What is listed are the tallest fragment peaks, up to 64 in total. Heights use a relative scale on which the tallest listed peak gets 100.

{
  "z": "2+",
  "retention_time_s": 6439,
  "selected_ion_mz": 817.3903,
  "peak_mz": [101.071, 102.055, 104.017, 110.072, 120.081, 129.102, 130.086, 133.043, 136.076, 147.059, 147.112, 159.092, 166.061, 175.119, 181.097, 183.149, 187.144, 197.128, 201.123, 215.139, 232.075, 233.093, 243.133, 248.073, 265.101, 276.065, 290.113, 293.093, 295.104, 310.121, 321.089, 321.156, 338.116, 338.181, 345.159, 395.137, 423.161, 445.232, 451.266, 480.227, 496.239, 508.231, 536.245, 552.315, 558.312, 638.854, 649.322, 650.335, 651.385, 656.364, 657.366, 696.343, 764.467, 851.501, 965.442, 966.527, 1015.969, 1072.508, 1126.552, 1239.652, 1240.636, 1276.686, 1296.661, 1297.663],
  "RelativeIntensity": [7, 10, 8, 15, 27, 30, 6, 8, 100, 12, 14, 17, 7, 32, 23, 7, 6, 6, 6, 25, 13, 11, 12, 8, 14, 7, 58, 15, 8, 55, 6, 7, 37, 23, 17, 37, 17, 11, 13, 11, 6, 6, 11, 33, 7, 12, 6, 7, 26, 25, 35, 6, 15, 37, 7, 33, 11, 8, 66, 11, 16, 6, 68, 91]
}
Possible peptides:
- YC[+71.0371]GLC[+57.0215]DSIVTIYR (confidence 75%)
Measured neutral mass: 1632.766 Da
Annotation: 133.043 immonium C(cam); 136.076 immonium Y; 175.119 y1; 187.144 internal TI-CO; 197.128 internal TI-H2O; 201.123 internal SI; 215.139 internal TI; 232.075 internal C[+71.0371]G; 276.065 internal C[+57.0215]D; 310.121 a2; 321.156 y2-NH3; 338.116 b2; 338.181 y2; 345.159 internal C[+71.0371]GL; 395.137 b3; 451.266 y3; 480.227 a4; 508.231 b4; 552.315 y4; 651.385 y5; 764.467 y6; 851.501 y7; 966.527 y8; 1126.552 y9; 1239.652 y10; 1296.661 y11; 1297.663 y11 isotope

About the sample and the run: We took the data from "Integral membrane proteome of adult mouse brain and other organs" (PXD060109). Sample source (organism): Mus musculus. The sample: genotype: wild type; material: intestine; extract: integral membrane fraction (carbonate-extracted); time: adult. The digest was prepared with trypsin.